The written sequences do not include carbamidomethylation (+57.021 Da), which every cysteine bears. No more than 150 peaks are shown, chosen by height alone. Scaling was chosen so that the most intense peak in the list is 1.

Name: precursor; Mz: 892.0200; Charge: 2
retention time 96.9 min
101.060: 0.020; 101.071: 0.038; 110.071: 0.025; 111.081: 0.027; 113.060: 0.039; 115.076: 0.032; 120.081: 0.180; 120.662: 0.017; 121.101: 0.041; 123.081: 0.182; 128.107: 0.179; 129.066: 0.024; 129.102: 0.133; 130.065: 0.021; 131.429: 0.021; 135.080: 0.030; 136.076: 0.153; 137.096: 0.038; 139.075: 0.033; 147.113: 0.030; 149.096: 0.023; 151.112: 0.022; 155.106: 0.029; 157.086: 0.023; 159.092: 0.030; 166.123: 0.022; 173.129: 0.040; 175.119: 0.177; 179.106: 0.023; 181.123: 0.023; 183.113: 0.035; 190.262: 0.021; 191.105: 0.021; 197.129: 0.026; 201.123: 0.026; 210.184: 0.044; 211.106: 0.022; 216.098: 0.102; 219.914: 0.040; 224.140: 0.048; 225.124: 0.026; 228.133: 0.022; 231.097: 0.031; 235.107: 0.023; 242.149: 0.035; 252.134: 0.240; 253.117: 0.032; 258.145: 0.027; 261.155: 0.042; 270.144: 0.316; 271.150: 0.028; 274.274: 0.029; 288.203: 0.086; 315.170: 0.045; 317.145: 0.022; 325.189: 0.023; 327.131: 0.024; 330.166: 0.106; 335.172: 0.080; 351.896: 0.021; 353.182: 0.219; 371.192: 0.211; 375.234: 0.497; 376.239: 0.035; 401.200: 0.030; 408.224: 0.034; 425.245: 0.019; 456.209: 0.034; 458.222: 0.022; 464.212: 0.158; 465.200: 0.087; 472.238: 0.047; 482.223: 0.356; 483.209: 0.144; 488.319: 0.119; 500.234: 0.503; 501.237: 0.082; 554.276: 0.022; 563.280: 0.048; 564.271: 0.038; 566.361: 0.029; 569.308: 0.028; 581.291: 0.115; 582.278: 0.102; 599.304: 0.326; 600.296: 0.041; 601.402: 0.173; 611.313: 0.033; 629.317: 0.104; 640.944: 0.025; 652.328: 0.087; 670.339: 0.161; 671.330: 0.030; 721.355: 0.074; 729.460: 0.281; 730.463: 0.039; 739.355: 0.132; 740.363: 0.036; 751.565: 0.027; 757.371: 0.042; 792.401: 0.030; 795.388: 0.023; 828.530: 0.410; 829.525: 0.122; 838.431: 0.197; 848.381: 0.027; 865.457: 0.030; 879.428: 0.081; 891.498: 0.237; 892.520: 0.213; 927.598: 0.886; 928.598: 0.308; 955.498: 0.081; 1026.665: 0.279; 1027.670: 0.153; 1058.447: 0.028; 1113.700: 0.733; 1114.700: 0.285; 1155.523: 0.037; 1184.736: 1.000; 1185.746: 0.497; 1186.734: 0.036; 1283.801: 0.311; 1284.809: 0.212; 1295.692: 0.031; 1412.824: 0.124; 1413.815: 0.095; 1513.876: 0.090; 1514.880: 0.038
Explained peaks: 175.119 (y1), 288.203 (y2), 375.234 (y3), 488.319 (y4), 601.402 (y5), 729.460 (y6), 828.530 (y7), 927.598 (y8), 1026.665 (y9), 1113.700 (y10), 1184.736 (y11), 1283.801 (y12), 270.144 (b2), 371.192 (b3), 500.234 (b4), 599.304 (b5), 670.339 (b6), 757.371 (b7), 955.498 (b9), 252.134 (b2-H2O), 253.117 (b2-NH3), 353.182 (b3-H2O), 482.223 (b4-H2O), 483.209 (b4-NH3), 581.291 (b5-H2O), 582.278 (b5-NH3), 652.328 (b6-H2O), 739.355 (b7-H2O), 838.431 (b8-H2O), 128.107 (a1), 242.149 (a2), 472.238 (a4), 173.129 (internal-LS-CO), 183.113 (internal-LS-H2O), 201.123 (internal-LS), 216.098 (internal-NT), 228.133 (internal-VQ), 231.097 (internal-TE), 258.145 (internal-VAS), 330.166 (internal-TEV), 401.200 (internal-TEVA), 101.071 (immonium Q), 271.150 (b2 13C), 376.239 (y3 13C), 501.237 (b4 13C), 730.463 (y6 13C), 740.363 (b7-H2O 13C), 928.598 (y8 13C), 1027.670 (y9 13C), 1114.700 (y10 13C), 1185.746 (y11 13C), 1284.809 (y12 13C)
Peptide candidates:
  (+42.01)-LNTEVASVVVQLLSIR - 99%
Mods: acetylation on the N-terminus
Elemental formula: C79H139N21O25
Calculated monoisotopic mass: 1782.0251 Da
Mass error: +0.2 ppm
Share of listed intensity explained: 73%
Bond coverage: 14 of 15
Protein: Insulin receptor substrate 4 (IRS4, O14654)
Protein positions: 268-283
Residues whose order the peaks leave open: L1-N2

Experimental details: In terms of species, the sample is from Homo sapiens. Recorded for this sample: tag: FLAG. The sample was digested using trypsin. Note that fragmentation was by HCD.